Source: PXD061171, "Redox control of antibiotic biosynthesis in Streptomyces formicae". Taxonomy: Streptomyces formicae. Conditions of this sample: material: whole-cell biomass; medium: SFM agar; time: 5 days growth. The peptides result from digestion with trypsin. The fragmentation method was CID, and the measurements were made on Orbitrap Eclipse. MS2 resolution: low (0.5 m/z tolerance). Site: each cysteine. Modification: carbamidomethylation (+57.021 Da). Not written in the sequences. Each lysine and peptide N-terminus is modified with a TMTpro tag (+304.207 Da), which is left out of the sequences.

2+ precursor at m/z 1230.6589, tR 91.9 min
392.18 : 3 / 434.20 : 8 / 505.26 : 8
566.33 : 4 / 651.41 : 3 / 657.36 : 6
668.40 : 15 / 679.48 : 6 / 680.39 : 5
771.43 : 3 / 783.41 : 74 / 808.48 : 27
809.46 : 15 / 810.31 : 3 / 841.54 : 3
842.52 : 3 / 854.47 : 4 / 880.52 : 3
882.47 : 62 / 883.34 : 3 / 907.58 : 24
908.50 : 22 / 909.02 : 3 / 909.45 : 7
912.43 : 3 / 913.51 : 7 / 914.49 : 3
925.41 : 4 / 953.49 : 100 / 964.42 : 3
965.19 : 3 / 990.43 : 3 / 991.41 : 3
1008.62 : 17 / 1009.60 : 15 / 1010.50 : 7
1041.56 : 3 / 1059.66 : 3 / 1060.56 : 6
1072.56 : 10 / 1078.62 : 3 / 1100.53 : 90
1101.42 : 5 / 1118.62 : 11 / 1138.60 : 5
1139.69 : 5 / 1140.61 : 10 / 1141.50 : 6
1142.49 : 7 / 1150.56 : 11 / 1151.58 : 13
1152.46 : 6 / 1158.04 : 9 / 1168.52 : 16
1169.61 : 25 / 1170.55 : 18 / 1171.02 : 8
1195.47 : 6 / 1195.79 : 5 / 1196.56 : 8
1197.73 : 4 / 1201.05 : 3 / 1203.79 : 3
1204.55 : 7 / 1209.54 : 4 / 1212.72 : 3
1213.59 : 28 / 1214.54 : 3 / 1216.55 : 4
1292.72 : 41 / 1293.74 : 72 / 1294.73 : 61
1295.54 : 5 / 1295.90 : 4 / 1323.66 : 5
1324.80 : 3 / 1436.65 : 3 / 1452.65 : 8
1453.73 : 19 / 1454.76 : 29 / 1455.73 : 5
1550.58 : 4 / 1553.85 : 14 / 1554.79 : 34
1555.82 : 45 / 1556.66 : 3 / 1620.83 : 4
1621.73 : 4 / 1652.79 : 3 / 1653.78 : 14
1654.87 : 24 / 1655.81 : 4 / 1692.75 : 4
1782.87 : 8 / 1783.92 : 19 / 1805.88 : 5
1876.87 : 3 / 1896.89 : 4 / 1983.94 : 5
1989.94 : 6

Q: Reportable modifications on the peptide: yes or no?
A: Nope.

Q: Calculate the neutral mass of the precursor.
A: By the relation M = (m/z − 1.00728) × 2, M is 2459.303 Da.

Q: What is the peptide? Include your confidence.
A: SSSLEVTCPGPEAALALVGAAR (confidence 99%)

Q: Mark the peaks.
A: [(392.18, "b1+"), (566.33, "b3+"), (651.41, "a4+"), (657.36, "y7+"), (679.48, "b4+"), (808.48, "b5+"), (809.46, "b5+ M+1"), (841.54, "y9+"), (882.47, "y18-H2O++"), (907.58, "b6+"), (1008.62, "b7+"), (1041.56, "y11+"), (1138.60, "y12+"), (1139.69, "y12+ M+1"), (1140.61, "a8+"), (1150.56, "b8-H2O+"), (1151.58, "b8-NH3+"), (1152.46, "b8-NH3+ M+1"), (1168.52, "b8+"), (1195.79, "y13+"), (1292.72, "y14+"), (1452.65, "y15+"), (1553.85, "y16+")]